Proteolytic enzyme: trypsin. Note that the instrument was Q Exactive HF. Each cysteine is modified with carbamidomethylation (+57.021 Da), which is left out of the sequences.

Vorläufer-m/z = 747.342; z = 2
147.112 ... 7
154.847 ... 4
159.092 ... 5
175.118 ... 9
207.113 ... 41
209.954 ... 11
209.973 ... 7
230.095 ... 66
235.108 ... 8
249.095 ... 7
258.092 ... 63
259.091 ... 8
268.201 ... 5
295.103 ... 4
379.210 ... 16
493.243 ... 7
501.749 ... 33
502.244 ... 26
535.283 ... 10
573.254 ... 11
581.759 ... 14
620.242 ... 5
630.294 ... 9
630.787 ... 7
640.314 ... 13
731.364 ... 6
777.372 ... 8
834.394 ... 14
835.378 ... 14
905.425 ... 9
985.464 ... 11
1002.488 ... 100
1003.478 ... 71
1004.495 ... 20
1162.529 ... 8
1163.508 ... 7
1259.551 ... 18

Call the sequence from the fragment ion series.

The precursor appears at m/z 747.342 with charge 2+; its neutral mass is 1492.669 Da.

Start at 19.018 (water plus a proton) and follow the y series from the C-terminus:
y1 175.118: +156.100 = R
y3 379.210: +204.092 = a gap consistent with F + G
y4 493.243: +114.033 = N
y5 640.314: +147.071 = F
y6 777.372: +137.058 = H
y7 834.394: +57.022 = G
y8 905.425: +71.031 = A
y9 1002.488: +97.063 = P
y10 1162.529: +160.041 = C(+57.02)
Spacing between the final y ion and MH+: 331.15 = a gap, not read here

Together the steps give {331.15}CPAGHFN{204.092}R, with each open stretch written as its mass.

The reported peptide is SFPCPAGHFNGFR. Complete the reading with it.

SFP weighs 331.153, for the gap of 331.15.
GF weighs 204.090, for the gap of 204.092.
Peptide mass: 1492.667 Da (calculated).

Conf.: almost certain
Peak labels: y1 at 175.118; a2 at 207.113; b2 at 235.108; y3 at 379.210; y4 at 493.243; y9++ at 501.749; y10-NH3++ at 573.254; y10++ at 581.759; y11++ at 630.294; y5 at 640.314; y6 at 777.372; y7 at 834.394; y8 at 905.425; y9-NH3 at 985.464; y9 at 1002.488; y10 at 1162.529; y11 at 1259.551